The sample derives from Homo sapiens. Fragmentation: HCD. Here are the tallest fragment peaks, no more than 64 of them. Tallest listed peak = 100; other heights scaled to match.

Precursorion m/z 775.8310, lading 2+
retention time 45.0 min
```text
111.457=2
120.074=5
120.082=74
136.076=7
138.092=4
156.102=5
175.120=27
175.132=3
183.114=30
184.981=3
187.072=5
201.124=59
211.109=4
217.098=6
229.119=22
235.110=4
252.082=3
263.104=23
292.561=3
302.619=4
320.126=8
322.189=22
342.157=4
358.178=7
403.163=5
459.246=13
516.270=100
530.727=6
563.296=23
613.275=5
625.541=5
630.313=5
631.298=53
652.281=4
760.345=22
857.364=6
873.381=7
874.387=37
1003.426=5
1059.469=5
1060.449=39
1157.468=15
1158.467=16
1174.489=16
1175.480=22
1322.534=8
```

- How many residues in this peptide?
  Residues: 13.

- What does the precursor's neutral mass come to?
  Multiplying (m/z − 1.00728) by 2 gives a neutral mass of 1549.647 Da.

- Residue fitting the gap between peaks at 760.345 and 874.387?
  With a residue mass of 114.043, asparagine (N) matches the gap of 114.042.

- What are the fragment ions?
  {"120.082": "imm. F", "175.120": "y1", "187.072": "int. GE", "201.124": "a2", "211.109": "b2-H2O", "229.119": "b2", "235.110": "int. FD-CO", "263.104": "int. FD", "320.126": "int. FDG", "322.189": "y2", "342.157": "int. GHF", "358.178": "b3-H2O", "459.246": "y3", "516.270": "y4", "530.727": "y9²⁺", "631.298": "y5", "760.345": "y6", "857.364": "y7-NH3", "874.387": "y7", "1003.426": "y8", "1060.449": "y9", "1157.468": "y10-H2O", "1158.467": "y10-H2O M+1", "1175.480": "y10", "1322.534": "y11"}

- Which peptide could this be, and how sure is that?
  EVFDGENEN[+0.9840]GHFR (prob. 0.99)

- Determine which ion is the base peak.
  m/z 516.270, ion y4, the last 4 residues (GHFR), charge 1+.